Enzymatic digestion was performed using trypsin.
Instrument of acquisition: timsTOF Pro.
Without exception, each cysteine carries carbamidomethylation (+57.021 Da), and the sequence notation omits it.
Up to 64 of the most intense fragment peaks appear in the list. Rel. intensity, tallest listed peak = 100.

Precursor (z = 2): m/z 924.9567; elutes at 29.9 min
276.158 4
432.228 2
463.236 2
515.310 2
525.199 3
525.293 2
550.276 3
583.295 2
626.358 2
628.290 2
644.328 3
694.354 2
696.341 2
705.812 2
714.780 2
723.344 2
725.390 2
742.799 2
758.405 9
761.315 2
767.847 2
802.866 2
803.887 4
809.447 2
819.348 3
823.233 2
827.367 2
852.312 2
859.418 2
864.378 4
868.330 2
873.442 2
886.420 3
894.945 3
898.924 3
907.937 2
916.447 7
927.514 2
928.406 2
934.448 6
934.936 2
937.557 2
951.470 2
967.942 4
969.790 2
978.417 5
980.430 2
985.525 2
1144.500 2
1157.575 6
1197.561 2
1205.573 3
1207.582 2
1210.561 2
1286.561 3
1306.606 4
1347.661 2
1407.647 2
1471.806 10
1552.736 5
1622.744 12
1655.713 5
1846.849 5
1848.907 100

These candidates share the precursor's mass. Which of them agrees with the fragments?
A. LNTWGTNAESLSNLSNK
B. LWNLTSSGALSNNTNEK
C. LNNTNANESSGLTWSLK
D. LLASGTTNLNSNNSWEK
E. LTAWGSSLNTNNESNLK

LLASGTTNLNSNNSWEK, labeled D. The counts of b and y ions that match are 0 for A, 2 for B, 0 for C, 9 for D and 0 for E.

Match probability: 0.99
Fragment ions: y2 276.158; b6-H2O 525.293; b7-H2O 626.358; b8 758.405; y14-NH3²⁺ 767.847; y15-H2O²⁺ 802.866; y16-H2O²⁺ 859.418; y7 864.378; parent-NH3²⁺ 916.447; y8 978.417; b10 985.525; y10 1205.573; y11 1306.606; y12 1407.647; y15 1622.744; parent 1848.907